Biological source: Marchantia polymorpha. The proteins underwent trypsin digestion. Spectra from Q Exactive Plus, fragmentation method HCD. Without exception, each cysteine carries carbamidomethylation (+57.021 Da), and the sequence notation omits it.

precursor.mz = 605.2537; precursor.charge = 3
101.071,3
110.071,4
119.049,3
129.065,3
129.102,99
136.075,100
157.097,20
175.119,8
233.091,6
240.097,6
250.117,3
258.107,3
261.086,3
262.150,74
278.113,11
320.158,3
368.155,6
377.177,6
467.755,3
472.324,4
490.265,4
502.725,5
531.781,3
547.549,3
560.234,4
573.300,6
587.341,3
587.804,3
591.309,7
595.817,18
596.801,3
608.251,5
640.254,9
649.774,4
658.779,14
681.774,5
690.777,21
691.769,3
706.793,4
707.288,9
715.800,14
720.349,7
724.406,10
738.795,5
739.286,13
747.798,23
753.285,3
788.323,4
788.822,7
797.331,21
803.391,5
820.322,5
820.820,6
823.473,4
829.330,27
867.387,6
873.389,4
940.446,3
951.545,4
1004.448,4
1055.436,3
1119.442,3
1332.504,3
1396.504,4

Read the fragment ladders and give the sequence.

The neutral mass calculated from the precursor m/z 605.2537 and charge 3+ is 1812.739 Da.

y series from the C-terminal end, starting value H2O + H+ (19.018):
y1 175.119: +156.101 = R
y2 262.150: +87.031 = S
y3 377.177: +115.027 = D
y4 490.265: +113.088 = L/I
y5 591.309: +101.044 = T
y6 720.349: +129.040 = E
y7 867.387: +147.038 = M(+15.99)
y8 1004.448: +137.061 = H
Last y -> MH+ (whole peptide): 809.30 = a stretch of undetermined residues

b ions, from the N-terminus, starting at a proton (1.007):
b? 157.097: +156.090 = a gap, perhaps R, or G + V
b? 320.158: +163.061 = Y

Given the precursor mass, the b ion at 320.158 and the y ion at 1004.448 break bonds that are 490.15 apart: a stretch of undetermined residues

Reading, N- to C-terminus: {156.090}Y{490.15}HM(+15.99)ETLDSR (unresolved stretches are given as masses). I and L are not distinguished.

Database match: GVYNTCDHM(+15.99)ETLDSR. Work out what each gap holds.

Gap 156.090 -> GV (156.090)
Gap 490.15 -> NTC(+57.02)D (490.148)
The whole peptide comes to 1812.741 Da, against 1812.739 measured.

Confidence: 99%
Peaks accounted for: 136.075 [imm. Y], 129.102 [a_2+], 262.150 [y_2+], 829.330 [y_13++], 747.798 [y_12++], 690.777 [y_11++], 797.331 [y_13-CH4SO++], 157.097 [b_2+], 658.779 [y_11-CH4SO++], 715.800 [y_12-CH4SO++], 739.286 [y_12-NH3++], 278.113 [YN internal], 640.254 [y_10++], 175.119 [y_1+], 591.309 [y_5+], 720.349 [y_6+], 377.177 [y_3+], 820.820 [y_13-NH3++], 573.300 [y_5-H2O+], 867.387 [y_7+], 502.725 [y_8++], 681.774 [y_11-H2O++], 738.795 [y_12-H2O++], 803.391 [y_7-CH4SO+], 820.322 [b_14++], 608.251 [y_10-CH4SO++], 110.071 [imm. H], 1004.448 [y_8+], 560.234 [y_9++], 490.265 [y_4+], 940.446 [y_8-CH4SO+], 250.117 [YN-CO internal], 320.158 [b_3+]